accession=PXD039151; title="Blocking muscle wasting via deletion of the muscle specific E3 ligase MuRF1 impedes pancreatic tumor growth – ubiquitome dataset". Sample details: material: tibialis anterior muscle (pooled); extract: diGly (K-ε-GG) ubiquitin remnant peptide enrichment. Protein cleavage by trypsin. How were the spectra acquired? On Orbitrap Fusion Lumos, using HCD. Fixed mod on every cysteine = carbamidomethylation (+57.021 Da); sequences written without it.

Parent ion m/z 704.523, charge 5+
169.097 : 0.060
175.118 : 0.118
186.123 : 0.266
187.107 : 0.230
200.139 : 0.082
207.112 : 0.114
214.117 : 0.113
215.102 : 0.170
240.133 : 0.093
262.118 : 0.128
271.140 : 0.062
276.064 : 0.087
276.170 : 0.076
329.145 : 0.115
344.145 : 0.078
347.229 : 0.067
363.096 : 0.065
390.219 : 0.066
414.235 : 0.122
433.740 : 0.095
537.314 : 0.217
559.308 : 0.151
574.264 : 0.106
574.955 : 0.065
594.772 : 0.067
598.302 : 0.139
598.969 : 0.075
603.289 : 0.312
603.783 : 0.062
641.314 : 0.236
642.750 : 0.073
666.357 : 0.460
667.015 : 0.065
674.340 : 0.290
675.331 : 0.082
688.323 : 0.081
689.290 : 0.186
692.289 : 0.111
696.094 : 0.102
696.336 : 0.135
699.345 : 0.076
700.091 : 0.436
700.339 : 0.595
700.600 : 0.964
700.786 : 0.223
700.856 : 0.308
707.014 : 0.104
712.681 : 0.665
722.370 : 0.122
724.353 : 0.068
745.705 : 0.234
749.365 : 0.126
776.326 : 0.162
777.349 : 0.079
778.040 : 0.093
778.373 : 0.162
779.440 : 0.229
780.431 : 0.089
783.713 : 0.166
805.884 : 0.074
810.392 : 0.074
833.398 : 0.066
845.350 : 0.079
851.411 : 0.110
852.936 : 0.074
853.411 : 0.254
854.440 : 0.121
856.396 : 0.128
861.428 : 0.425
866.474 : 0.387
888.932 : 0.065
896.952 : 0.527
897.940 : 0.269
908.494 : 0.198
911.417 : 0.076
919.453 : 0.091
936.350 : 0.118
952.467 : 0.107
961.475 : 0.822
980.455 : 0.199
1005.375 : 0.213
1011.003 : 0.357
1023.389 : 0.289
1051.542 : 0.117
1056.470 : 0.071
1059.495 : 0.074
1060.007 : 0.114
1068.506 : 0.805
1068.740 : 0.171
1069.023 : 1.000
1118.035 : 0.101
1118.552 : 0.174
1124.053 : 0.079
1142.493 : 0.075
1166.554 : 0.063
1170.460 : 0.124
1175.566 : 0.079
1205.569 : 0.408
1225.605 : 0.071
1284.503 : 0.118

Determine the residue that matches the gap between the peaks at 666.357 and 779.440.
Observed 113.083, residue mass 113.084, matched to leucine or isoleucine (L/I).

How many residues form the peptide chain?
It has 31 residues.

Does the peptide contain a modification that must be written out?
No, none to report.

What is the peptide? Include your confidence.
AKDVCDSCSFNVDVEAPRQDSSGQSLESFKR, 99%

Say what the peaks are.
mz,ion
169.097,int AP
175.118,y1+
186.123,int NV-CO
187.107,int DV-CO
200.139,b2+
214.117,int NV
215.102,int DV
262.118,int FN
276.064,int CD
276.170,int FK
329.145,int NVD
344.145,int DVE
363.096,int CDS
390.219,y6++
414.235,b4+
433.740,y7++
537.314,y4+
574.264,b5+
598.302,y16+++
641.314,y17+++
642.750,b11++
666.357,y5+
674.340,y18+++
689.290,b6+
692.289,b12++
712.681,y19+++
745.705,y20+++
776.326,b7+
779.440,y6+
783.713,y21+++
861.428,y15++
866.474,y7+
896.952,y16++
936.350,b8+
952.467,y17-H2O++
961.475,y17++
1005.375,b9-H2O+
1011.003,y18++
1023.389,b9+
1051.542,y9+
1059.495,y19-H2O++
1060.007,y19-NH3++
1068.506,y19++
1118.035,y20++
1166.554,y21-NH3++
1170.460,b10+
1225.605,y11+
1284.503,b11+

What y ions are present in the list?
y1, y4, y5, y6, y7, y9, y11, y15, y16, y17, y18, y19, y20 and y21.

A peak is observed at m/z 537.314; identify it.
At m/z 537.314: y4+, corresponding to the last 4 residues (SFKR), charge 1+.

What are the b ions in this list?
b2, b4, b5, b6, b7, b8, b9, b10, b11 and b12.